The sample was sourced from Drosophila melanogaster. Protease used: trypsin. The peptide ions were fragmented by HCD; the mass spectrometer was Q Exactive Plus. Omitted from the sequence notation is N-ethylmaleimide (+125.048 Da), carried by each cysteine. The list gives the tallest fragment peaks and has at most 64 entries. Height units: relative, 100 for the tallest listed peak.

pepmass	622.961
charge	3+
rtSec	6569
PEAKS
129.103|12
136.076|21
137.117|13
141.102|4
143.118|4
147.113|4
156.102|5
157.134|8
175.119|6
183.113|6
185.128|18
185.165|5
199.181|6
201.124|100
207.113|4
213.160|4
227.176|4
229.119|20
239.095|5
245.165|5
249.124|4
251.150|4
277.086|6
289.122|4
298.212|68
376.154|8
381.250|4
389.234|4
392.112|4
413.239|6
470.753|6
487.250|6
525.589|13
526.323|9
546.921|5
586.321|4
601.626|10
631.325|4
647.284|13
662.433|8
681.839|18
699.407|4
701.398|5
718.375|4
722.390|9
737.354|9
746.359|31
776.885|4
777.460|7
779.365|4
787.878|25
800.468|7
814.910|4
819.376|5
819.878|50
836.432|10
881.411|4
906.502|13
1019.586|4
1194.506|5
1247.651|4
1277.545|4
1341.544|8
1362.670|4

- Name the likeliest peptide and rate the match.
  DIM[Oxidation]EDCIEDK[Label:13C(6)15N(2)]LDLR[Label:13C(6)15N(4)] (confident, 99%)

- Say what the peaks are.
  185.128 = y1, 298.212 = y2, 413.239 = y3, 526.323 = y4, 662.433 = y5, 777.460 = y6, 389.234 = y6++, 906.502 = y7, 1019.586 = y8, 1247.651 = y9, 1362.670 = y10, 681.839 = y10++, 746.359 = y11++, 819.878 = y12++, 546.921 = y12+++, 229.119 = b2, 376.154 = b3, 1341.544 = b10, 737.354 = y11-H2O++, 787.878 = y12-CH4SO++, 1277.545 = b10-CH4SO, 201.124 = a2, 601.626 = precursor-CH4SO+++, 277.086 = int(M[Oxidation]E), 392.112 = int(M[Oxidation]ED)